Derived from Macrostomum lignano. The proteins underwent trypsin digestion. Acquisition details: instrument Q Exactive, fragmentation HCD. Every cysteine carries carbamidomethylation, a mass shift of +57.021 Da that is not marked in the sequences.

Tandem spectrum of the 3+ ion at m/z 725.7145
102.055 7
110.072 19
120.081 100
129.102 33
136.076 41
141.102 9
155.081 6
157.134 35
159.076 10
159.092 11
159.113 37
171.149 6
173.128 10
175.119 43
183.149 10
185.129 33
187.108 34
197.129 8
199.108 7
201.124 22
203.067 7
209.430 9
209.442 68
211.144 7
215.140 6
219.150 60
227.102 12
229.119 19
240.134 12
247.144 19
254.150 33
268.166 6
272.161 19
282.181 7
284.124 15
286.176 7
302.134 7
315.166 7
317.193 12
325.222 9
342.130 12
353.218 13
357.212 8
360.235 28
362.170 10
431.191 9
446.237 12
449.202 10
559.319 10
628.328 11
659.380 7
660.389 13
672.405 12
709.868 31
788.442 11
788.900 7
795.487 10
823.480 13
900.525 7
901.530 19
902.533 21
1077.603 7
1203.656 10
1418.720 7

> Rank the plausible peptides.
IASVVEGTPEDYNKLIEAAR
Est. probability: 0.99

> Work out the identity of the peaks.
Imm-E 102.055, Imm-Y 136.076, a2 157.134, y1 175.119, b2 185.129, b3-H2O 254.150, internal SVV-H2O 268.166, b3 272.161, internal SVV 286.176, y3 317.193, internal PED 342.130, b4-H2O 353.218, internal ASVV 357.212, y4 446.237, y5 559.319, y6 672.405, y12^2+ 709.868, y14^2+ 788.900, y9 1077.603, y12 1418.720
Probable co-eluting peptide: FVDSVLQAIDGKR (2+, m/z 724.40): b2 247.144, y3 360.235, b3 362.170, b4 449.202, y6 659.380, y8 900.525